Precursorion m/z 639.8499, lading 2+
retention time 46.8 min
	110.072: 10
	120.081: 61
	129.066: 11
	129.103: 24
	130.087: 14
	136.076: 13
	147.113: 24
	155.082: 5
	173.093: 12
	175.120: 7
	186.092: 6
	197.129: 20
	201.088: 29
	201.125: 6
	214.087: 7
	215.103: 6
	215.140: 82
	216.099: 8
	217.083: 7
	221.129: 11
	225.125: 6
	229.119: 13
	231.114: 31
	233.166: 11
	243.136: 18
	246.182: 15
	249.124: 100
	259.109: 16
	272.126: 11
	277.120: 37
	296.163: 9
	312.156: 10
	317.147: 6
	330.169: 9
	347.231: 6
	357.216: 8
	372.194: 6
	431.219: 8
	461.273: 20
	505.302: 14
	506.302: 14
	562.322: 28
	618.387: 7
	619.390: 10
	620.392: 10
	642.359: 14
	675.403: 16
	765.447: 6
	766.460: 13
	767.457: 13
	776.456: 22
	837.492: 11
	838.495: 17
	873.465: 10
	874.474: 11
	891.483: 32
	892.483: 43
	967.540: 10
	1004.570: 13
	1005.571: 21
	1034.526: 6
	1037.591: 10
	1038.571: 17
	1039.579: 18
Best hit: EIAEAFLGTTVK (near certain)
Share of listed intensity explained: 27%
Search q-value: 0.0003
Order taken from the database: E1-I2, A3-A5, G8-T9
Identified fragments:
	110.072: 10 = ?
	120.081: 61 = Imm-F
	129.066: 11 = ?
	129.103: 24 = y1-H2O
	130.087: 14 = y1-NH3
	136.076: 13 = ?
	147.113: 24 = y1
	155.082: 5 = ?
	173.093: 12 = ?
	175.120: 7 = ?
	186.092: 6 = ?
	197.129: 20 = ?
	201.088: 29 = ?
	201.125: 6 = ?
	214.087: 7 = ?
	215.103: 6 = ?
	215.140: 82 = a2
	216.099: 8 = ?
	217.083: 7 = ?
	221.129: 11 = ?
	225.125: 6 = b2-H2O
	229.119: 13 = ?
	231.114: 31 = ?
	233.166: 11 = ?
	243.136: 18 = b2
	246.182: 15 = y2
	249.124: 100 = ?
	259.109: 16 = ?
	272.126: 11 = int AEA
	277.120: 37 = ?
	296.163: 9 = b3-H2O
	312.156: 10 = ?
	317.147: 6 = ?
	330.169: 9 = ?
	347.231: 6 = y3
	357.216: 8 = ?
	372.194: 6 = ?
	431.219: 8 = ?
	461.273: 20 = ?
	505.302: 14 = y5
	506.302: 14 = ?
	562.322: 28 = ?
	618.387: 7 = y6
	619.390: 10 = ?
	620.392: 10 = ?
	642.359: 14 = ?
	675.403: 16 = ?
	765.447: 6 = y7
	766.460: 13 = ?
	767.457: 13 = ?
	776.456: 22 = ?
	837.492: 11 = ?
	838.495: 17 = ?
	873.465: 10 = ?
	874.474: 11 = ?
	891.483: 32 = ?
	892.483: 43 = ?
	967.540: 10 = ?
	1004.570: 13 = ?
	1005.571: 21 = ?
	1034.526: 6 = ?
	1037.591: 10 = ?
	1038.571: 17 = ?
	1039.579: 18 = ?

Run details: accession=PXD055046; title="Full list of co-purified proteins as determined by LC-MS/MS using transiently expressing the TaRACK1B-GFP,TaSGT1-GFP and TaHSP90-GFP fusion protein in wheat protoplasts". In terms of species, the sample is from Triticum aestivum. Conditions of this sample: material: protoplasts; genotype: transient expression of TaSGT1-GFP; treatment: bait TaSGT1-GFP; time: 16 h after transfection; extract: immunoprecipitation eluate. The protease here was trypsin. The method of fragmentation was HCD.